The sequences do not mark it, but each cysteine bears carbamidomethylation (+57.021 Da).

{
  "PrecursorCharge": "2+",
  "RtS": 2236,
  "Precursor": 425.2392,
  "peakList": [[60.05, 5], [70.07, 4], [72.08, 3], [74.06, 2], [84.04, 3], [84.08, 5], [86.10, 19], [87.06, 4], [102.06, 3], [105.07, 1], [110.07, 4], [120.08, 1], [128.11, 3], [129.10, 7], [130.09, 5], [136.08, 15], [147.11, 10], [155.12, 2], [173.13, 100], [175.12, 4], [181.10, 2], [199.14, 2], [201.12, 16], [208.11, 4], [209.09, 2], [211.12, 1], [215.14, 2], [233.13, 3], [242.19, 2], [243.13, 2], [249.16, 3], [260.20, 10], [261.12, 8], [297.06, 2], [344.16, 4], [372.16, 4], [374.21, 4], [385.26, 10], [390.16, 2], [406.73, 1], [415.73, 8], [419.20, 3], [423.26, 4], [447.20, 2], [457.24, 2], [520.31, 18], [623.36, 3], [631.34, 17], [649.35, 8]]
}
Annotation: a1 at 60.05 | immonium P at 70.07 | immonium E-H2O at 84.04 | immonium K-NH3 at 84.08 | immonium L/I at 86.10 | immonium E at 102.06 | y1-H2O at 129.10 | y1-NH3 at 130.09 | immonium Y at 136.08 | y1 at 147.11 | a2 at 173.13 | b2 at 201.12 | internal IE-CO at 215.14 | internal PY-CO at 233.13 | y2-H2O at 242.19 | internal IE at 243.13 | y2 at 260.20 | internal PY at 261.12 | internal EPY-H2O at 372.16 | internal PYL at 374.21 | internal EPY at 390.16 | y3 at 423.26 | y4 at 520.31 | y5-H2O at 631.34 | y5 at 649.35
Plausible peptides:
- SIEPYLK - 85%
Mods: none
Formula: C40H64N8O12
Theoretical neutral mass: 848.4644 Da
Precursor error: -0.6 ppm
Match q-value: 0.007
From protein: Succinate dehydrogenase [ubiquinone] iron-sulfur subunit, mitochondrial (Sdhb, Q9CQA3)
Protein positions: 154-160
Measured neutral mass: 848.464 Da
Residues the ladder does not order: S1-I2

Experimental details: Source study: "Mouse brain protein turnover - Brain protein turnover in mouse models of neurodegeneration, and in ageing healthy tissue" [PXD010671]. The biological source of the sample is Mus musculus. Enzymatic digestion was performed using trypsin. Instrument: Q Exactive (fragmentation by HCD).